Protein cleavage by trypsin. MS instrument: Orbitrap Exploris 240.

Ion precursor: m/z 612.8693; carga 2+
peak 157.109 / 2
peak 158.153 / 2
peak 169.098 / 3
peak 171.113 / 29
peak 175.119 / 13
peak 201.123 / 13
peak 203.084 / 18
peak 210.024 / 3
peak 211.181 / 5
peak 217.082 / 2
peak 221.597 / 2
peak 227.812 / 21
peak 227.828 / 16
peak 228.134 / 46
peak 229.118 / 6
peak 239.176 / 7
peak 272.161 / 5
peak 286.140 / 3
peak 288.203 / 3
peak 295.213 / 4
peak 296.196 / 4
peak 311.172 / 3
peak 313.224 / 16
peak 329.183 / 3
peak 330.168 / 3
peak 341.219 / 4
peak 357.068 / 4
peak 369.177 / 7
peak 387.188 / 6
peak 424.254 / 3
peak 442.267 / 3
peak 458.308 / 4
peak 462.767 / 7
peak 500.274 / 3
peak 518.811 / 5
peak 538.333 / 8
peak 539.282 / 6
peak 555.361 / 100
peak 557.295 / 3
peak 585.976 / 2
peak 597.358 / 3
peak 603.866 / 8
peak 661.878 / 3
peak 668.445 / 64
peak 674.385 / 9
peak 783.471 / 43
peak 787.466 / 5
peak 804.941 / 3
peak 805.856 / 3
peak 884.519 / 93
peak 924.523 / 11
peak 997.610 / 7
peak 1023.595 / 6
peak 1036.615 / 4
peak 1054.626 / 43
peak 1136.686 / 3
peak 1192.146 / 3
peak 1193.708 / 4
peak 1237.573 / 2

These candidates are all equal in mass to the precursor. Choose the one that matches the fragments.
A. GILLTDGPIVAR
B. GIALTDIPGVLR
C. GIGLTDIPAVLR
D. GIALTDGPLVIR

GIGLTDIPAVLR, listed as C. In terms of matched b and y ions, the counts are 5 for A, 4 for B, 14 for C and 4 for D.

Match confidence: 0.99
Explained peaks: 175.119 = y1 | 288.203 = y2 | 458.308 = y4 | 555.361 = y5 | 668.445 = y6 | 783.471 = y7 | 884.519 = y8 | 997.610 = y9 | 1054.626 = y10 | 171.113 = b2 | 228.134 = b3 | 341.219 = b4 | 442.267 = b5 | 557.295 = b6 | 157.109 = y1-H2O | 538.333 = y5-NH3 | 1036.615 = y10-H2O | 518.811 = y10-H2O++ | 424.254 = b5-H2O | 539.282 = b6-H2O | 313.224 = a4 | 603.866 = precursor-H2O++ | 169.098 = PA internal | 201.123 = DI-CO internal | 217.082 = TD internal | 229.118 = DI internal | 272.161 = GLT internal | 330.168 = LTD internal | 387.188 = GLTD internal